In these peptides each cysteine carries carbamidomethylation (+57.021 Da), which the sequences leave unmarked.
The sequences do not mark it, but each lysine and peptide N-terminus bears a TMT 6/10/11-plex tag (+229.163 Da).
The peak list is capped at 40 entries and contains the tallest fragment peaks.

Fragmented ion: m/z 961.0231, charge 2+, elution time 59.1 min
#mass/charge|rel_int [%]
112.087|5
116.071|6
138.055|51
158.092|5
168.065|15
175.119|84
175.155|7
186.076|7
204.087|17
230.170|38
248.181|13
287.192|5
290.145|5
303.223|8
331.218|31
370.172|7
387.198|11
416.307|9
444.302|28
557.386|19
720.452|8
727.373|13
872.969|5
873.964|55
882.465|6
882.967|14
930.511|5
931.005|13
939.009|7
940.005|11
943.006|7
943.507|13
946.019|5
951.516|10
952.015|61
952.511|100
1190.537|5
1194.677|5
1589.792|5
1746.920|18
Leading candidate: TIIYGSSSRPSGVPDR (confident)
PTMs: only the fixed ones
Formula: C80[13C]4H138N23[15N]O27
Theoretical neutral mass: 1920.0268 Da
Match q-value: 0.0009
Measured neutral mass: 1920.032 Da
Peak labels: 112.087 [immonium R-NH3], 158.092 [y1-NH3+], 175.119 [y1+], 230.170 [whole tag], 290.145 [y2+], 303.223 [a1+], 331.218 [b1+], 370.172 [y3-NH3+], 387.198 [y3+], 416.307 [a2+], 444.302 [b2+], 557.386 [b3+], 720.452 [b4+], 727.373 [y7+], 873.964 [b15++], 952.015 [precursor-H2O++], 952.511 [precursor-NH3++], 1194.677 [b9+], 1746.920 [b15+]

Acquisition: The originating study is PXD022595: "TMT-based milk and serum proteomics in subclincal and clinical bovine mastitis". Sample species: Bos taurus. Naturally occurring bovine mastitis was studied by quantifying milk and serum proteome changes in healthy cows, cows with subclinical mastitis and cows with clinical mastitis. Samples from individual cows were TMT sixplex labelled together with a pooled internal standard and analysed by shotgun LC-MS/MS; these runs are the serum sets. BCA protein assay; 35 µg protein reduced (DTT), alkylated (IAA), acetone-precipitated, trypsin-digested; TMT sixplex labelling with pooled internal standard; DDA LC-MS/MS on Q Exactive. Experimental condition: material: serum. Digested with trypsin. Which instrument? Q Exactive.